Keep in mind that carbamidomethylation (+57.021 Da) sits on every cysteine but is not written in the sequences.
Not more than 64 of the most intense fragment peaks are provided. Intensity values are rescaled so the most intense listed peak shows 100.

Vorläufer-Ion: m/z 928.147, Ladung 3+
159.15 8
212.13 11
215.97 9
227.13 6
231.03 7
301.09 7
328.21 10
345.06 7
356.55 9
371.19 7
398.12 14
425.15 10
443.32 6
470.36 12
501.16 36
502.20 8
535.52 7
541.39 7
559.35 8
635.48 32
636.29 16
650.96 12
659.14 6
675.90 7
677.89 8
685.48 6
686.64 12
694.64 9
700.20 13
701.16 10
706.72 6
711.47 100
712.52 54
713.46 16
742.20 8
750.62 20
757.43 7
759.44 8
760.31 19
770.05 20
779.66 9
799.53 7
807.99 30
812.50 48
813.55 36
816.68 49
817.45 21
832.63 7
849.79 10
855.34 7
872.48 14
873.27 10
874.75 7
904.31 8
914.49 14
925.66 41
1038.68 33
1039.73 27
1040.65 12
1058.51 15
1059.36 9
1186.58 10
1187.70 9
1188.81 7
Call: CPIVDTWWQTETGGILITPLPGATR
How sure: probable
PTMs: only the fixed ones
Chemical formula: C126H196N32O37S
Calculated mass: 2781.4160 Da
Share of listed intensity explained: 51%
Protein match: Acetyl-coenzyme A synthetase (acsA, A9W5V0)
Protein's organism: Methylorubrum extorquens
Assignments: [(501.16, "y5"), (711.47, "y7"), (356.55, "y7 2+"), (812.50, "y8"), (925.66, "y9"), (1038.68, "y10"), (371.19, "b3"), (470.36, "b4"), (872.48, "b7"), (1058.51, "b8"), (1186.58, "b9"), (759.44, "b12 2+"), (816.68, "b14 2+"), (750.62, "b12-H2O 2+"), (159.15, "immonium W"), (502.20, "y5 iso1"), (712.52, "y7 iso1"), (1039.73, "y10 iso1"), (1059.36, "b8 iso1"), (1187.70, "b9 iso1")]

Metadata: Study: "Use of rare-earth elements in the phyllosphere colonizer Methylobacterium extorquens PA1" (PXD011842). The sample was sourced from Methylorubrum extorquens PA1. Conditions of this sample: strain: PA1; material: bacterial cells. The digestion used trypsin. The mass spectrometer used was Orbitrap Fusion, with HCD as the fragmentation method. Fragment m/z values are accurate only to about 0.5.